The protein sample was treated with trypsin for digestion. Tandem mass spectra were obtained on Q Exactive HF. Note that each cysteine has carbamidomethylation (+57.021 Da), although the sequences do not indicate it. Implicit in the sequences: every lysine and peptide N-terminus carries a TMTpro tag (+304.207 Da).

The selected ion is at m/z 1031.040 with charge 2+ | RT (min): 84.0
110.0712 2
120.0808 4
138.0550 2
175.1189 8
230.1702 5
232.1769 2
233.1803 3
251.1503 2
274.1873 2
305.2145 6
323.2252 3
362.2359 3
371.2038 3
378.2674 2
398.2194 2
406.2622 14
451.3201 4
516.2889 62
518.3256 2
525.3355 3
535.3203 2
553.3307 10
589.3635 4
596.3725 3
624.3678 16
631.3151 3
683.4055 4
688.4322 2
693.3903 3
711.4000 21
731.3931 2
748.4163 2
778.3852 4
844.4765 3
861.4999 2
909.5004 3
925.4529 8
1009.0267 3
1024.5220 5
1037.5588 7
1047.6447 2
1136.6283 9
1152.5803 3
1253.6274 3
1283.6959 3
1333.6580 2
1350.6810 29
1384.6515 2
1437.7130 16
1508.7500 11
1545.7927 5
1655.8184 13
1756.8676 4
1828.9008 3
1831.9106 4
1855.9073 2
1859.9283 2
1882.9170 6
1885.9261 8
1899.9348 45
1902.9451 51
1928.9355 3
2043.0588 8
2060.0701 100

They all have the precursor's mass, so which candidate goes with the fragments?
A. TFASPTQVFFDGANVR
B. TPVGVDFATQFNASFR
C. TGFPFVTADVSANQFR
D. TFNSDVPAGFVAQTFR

Final answer: A, TFASPTQVFFDGANVR. b and y ions matched: 22 for A, 3 for B, 3 for C and 5 for D.

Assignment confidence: firm
Annotated peaks:
120.08: immonium F
175.12: y1
274.19: y2
305.21: cleaved tag
371.20: y3-NH3
378.27: a1
406.26: b1
516.29: y5
525.34: a2
535.32: b2-H2O
553.33: b2
596.37: a3
624.37: b3
631.32: y6
683.41: a4
693.39: b4-H2O
711.40: b4
778.39: y7
909.50: b6
925.45: y8
1024.52: y9
1037.56: b7
1136.63: b8
1152.58: y10
1253.63: y11
1283.70: b9
1333.66: y12-NH3
1350.68: y12
1437.71: y13
1508.75: y14
1545.79: b11
1655.82: y15